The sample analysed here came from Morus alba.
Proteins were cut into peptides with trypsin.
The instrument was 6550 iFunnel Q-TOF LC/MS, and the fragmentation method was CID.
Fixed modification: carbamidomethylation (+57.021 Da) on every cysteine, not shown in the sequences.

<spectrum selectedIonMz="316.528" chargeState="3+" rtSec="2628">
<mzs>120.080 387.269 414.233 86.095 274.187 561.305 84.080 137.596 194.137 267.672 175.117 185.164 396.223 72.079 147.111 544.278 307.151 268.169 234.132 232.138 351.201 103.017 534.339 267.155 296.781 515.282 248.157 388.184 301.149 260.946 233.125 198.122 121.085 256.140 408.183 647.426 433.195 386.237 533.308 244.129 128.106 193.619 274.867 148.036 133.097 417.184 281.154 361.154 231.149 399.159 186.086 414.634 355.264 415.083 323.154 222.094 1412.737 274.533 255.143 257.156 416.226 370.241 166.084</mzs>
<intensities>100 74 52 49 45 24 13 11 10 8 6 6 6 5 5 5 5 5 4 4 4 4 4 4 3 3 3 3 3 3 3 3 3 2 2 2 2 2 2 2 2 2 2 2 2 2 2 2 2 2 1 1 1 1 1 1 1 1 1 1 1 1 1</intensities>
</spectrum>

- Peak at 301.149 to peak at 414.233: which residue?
  Delta = 113.084; match: leucine or isoleucine (L/I) (residue mass 113.084).

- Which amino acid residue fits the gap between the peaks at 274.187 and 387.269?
  Taking the difference yields 113.082, in agreement with leucine or isoleucine (L/I), residue mass 113.084.

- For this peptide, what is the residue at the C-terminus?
  Arginine (R).

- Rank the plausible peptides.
    KGDLFLVR	near certain

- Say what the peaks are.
  imm V (72.08) | imm K-NH3 (84.08) | imm L/I (86.10) | imm F (120.08) | y2²⁺ (137.60) | y1 (175.12) | y3²⁺ (194.14) | y4²⁺ (267.67) | y2 (274.19) | b5²⁺ (281.15) | b3 (301.15) | y3-NH3 (370.24) | a4 (386.24) | y3 (387.27) | b4-H2O (396.22) | b4 (414.23) | a5 (533.31) | y4 (534.34) | b5-NH3 (544.28) | b5 (561.31) | y5 (647.43)

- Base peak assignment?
  At m/z 120.080 the ion is imm F, which denotes the immonium ion of phenylalanine.